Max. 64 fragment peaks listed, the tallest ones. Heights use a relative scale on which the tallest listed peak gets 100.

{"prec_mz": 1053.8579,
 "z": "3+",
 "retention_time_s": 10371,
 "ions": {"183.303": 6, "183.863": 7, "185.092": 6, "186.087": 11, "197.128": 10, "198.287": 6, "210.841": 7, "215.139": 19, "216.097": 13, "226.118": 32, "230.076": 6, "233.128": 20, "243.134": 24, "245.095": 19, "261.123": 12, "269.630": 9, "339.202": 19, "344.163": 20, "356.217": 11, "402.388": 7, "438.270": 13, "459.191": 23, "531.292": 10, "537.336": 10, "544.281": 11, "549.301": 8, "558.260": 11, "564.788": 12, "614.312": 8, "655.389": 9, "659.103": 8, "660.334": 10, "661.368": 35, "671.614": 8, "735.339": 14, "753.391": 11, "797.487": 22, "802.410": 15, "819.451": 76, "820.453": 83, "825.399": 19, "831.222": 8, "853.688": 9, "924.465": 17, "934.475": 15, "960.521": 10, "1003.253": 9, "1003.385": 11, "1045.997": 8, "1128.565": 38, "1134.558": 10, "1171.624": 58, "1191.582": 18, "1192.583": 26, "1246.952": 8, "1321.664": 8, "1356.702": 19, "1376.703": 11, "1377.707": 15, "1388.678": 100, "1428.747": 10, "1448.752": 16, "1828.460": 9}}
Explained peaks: 226.12 PGA internal, 339.20 PQI internal, 344.16 VPM(+15.99) internal, 438.27 PQIV internal, 459.19 PM(+15.99)VD internal, 531.29 y4, 564.79 y11 2+, 660.33 y5, 735.34 PM(+15.99)VDIY internal, 802.41 y7, 825.40 b7, 924.47 b8, 1128.57 y11, 1377.71 y25-H2O 2+, 1388.68 y13
ID: EEEPQIVVPM(+15.99)VDIYIPYPGATAAEVQER
Chance of being right: 90%
Close rivals: none
Calculated monoisotopic mass: 3158.5482 Da | Error: +1.2 ppm | Intensity explained: 32% | Bond coverage: 7 of 27 | Protein's organism: Chlorobaculum tepidum | Observed mass: 3158.552 Da | Order taken from the database: E1-V7, P9-I15, P16-Y17, P18-T21, V25-R28

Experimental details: Biological source: Chlorobaculum tepidum TLS. Sample conditions: material: whole cell lysate; time: 20 hours post incubation. Enzyme: trypsin. Fragmentation mode: HCD.